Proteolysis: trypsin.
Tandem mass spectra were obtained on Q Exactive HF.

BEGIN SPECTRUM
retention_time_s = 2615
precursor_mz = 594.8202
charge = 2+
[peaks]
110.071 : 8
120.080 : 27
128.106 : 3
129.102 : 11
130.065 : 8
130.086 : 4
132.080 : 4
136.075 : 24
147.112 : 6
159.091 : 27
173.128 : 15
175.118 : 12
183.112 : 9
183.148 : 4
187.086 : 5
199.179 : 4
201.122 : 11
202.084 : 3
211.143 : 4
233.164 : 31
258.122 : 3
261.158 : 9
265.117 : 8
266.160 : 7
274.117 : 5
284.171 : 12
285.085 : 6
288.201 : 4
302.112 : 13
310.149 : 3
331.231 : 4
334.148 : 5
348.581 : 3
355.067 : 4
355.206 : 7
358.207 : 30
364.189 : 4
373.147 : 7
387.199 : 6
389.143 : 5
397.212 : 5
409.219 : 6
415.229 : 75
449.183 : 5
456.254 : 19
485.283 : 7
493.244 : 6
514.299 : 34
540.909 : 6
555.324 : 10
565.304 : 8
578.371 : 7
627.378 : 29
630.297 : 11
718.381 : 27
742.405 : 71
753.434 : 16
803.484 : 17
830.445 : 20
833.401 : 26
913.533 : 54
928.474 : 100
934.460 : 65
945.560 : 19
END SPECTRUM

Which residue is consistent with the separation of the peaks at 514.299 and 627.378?
The residue matching the gap of 113.079 is leucine or isoleucine (L/I), residue mass 113.084.

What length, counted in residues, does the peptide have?
11 residues long.

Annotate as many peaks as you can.
120.080 imm. F | 129.102 y1-H2O+ | 130.086 y1-NH3+ | 147.112 y1+ | 159.091 imm. W | 233.164 a2+ | 261.158 b2+ | 274.117 int(WD-CO) | 302.112 int(WD) | 358.207 y4+ | 415.229 y5+ | 514.299 y6+ | 627.378 y7+ | 742.405 y8+ | 928.474 y9+

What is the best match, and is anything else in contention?
IFWDIVGPGGK
Estimated confidence: 99%

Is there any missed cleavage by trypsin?
No site was missed.

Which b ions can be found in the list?
b2.

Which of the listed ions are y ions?
y1, y4, y5, y6, y7, y8 and y9.

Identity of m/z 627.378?
m/z 627.378 corresponds to y7+, i.e. the last 7 residues (IVGPGGK), charge 1+.